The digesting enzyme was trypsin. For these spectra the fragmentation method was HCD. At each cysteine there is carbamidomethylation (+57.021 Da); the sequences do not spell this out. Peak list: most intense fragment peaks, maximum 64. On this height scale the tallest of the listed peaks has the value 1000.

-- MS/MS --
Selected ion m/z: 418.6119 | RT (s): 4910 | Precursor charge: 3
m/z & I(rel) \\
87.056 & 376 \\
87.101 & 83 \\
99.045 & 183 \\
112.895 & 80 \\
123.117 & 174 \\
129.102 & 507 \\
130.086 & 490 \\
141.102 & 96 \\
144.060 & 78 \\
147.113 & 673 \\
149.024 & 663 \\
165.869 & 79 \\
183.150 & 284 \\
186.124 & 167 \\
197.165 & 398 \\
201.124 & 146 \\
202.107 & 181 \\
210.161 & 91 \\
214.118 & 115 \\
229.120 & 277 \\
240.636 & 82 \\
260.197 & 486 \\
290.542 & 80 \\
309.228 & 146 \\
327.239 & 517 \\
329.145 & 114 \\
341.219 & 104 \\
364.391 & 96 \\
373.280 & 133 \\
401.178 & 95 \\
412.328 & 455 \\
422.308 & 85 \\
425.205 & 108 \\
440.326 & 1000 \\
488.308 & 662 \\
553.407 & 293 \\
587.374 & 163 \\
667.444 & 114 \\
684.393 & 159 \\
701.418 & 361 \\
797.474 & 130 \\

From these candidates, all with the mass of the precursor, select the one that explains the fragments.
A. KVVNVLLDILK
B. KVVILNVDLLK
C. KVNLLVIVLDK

Option B. b and y ions matched in the spectrum: 5 for A, 10 for B and 3 for C.

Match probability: 99%
Peaks accounted for: 87.06 Imm-N | 129.10 y(1)-H2O | 130.09 y(1)-NH3 | 147.11 y(1) | 186.12 internal NV-CO | 201.12 internal DL-CO | 210.16 b(2)-H2O | 214.12 internal NV | 229.12 internal DL | 260.20 y(2) | 309.23 b(3)-H2O | 327.24 b(3) | 329.15 internal NVD | 341.22 internal ILN | 373.28 y(3) | 412.33 a(4) | 422.31 b(4)-H2O | 440.33 b(4) | 488.31 y(4) | 553.41 b(5) | 587.37 y(5) | 667.44 b(6) | 684.39 y(6)-NH3 | 701.42 y(6) | 797.47 y(7)-NH3